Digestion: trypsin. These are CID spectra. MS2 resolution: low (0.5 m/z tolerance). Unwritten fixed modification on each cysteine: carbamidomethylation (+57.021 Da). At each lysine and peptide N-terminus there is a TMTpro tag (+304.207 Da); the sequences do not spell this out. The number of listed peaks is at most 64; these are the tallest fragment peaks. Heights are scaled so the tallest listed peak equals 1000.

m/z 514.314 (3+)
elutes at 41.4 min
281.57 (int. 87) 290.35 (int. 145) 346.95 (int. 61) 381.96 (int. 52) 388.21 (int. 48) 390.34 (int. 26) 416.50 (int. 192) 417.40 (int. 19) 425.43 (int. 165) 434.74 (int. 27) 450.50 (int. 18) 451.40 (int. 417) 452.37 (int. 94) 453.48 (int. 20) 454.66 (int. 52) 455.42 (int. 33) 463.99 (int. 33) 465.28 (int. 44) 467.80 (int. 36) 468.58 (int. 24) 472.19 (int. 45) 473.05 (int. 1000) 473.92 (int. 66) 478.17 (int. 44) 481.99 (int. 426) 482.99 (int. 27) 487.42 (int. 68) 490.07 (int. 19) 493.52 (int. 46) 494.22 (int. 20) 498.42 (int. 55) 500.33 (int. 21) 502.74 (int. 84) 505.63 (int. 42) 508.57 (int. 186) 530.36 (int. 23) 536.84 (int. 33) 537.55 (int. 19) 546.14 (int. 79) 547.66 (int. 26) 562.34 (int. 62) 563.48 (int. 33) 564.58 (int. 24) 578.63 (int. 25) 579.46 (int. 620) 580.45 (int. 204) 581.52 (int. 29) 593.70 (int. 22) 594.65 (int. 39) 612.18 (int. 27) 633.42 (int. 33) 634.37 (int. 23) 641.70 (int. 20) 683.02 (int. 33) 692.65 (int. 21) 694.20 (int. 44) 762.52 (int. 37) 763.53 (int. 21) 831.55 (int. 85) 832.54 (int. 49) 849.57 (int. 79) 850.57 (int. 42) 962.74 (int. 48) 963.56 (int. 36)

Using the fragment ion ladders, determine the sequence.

The precursor, m/z 514.314 with charge state 3+, has neutral mass 1539.920 Da.

y series, read from the C-terminus, starting from water plus a proton (19.018):
y1 451.40: +432.38 = K(+304.21)
y2 579.46: +128.06 = Q
y3 692.65: +113.19 = L/I
The last y ion falls 848.28 short of MH+, which corresponds to an unassigned stretch

b ions, from the N-terminus, starting at a proton (1.007):
b? 633.42: +632.41 = an unassigned stretch
b? 762.52: +129.10 = E
b? 849.57: +87.05 = S
b? 962.74: +113.17 = L/I
Going from the last b ion to the whole peptide (MH+ minus water): 560.18 = a gap (could be K(+304.21) + Q, in either order)

So far the sequence reads <632.41>ESLQK, with masses in place of the unread parts. Read L as L or I.

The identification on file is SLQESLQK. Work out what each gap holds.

632.41 = (+304.21)-SLQ (calculated 632.382)
Its calculated mass is 1539.912 Da, and the precursor gives 1539.920.

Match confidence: 99%
Fragment matches: 473.05 b6-H2O++; 579.46 y2; 481.99 b6++; 451.40 y1; 580.45 y2 isotope; 416.50 b5-H2O++; 508.57 p-H2O+++; 425.43 b5++; 290.35 y2++; 452.37 y1 isotope; 831.55 b5-H2O; 849.57 b5; 487.42 b2-H2O; 832.54 b5-H2O isotope; 962.74 b6; 850.57 b5 isotope; 762.52 b4; 963.56 b6 isotope; 633.42 b3; 390.34 y4++; 763.53 b4 isotope; 692.65 y3